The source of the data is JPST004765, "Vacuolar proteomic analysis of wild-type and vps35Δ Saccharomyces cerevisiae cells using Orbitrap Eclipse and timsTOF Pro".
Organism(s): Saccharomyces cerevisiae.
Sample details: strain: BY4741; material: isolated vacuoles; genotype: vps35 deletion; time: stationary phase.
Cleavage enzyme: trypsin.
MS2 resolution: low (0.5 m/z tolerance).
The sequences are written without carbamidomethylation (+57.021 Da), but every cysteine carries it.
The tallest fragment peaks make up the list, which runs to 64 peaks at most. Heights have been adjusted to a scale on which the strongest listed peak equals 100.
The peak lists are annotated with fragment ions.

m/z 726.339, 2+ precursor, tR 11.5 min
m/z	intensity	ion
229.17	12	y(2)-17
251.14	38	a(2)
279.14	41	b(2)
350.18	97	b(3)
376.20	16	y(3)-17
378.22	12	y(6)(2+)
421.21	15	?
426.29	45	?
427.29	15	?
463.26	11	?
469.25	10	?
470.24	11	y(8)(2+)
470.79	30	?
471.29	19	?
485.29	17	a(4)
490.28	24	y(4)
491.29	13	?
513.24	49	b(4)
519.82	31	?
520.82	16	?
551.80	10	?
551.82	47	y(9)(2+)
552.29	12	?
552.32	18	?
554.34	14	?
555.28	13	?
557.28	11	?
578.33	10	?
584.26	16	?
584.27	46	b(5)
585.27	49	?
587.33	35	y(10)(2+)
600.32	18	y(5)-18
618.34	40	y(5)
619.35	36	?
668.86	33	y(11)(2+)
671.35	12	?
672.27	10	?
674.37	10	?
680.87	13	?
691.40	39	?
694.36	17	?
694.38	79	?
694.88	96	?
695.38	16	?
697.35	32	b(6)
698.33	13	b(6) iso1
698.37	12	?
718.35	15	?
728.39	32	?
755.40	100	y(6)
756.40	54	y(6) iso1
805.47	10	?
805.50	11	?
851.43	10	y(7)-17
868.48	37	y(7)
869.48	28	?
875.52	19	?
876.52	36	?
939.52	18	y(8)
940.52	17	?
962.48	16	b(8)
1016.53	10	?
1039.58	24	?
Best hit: DYAYALHQPM[Oxidation]AR (0.99)
Modifications: oxidation on M10; Calculated mass: 1450.6663 Da; Explained intensity: 48%; Bond coverage: 8 of 11; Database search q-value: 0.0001; From protein: Vacuole morphology and inheritance protein 14 (VAC14, Q06708); Organism: Saccharomyces cerevisiae; Order not shown by the fragments: P9-R12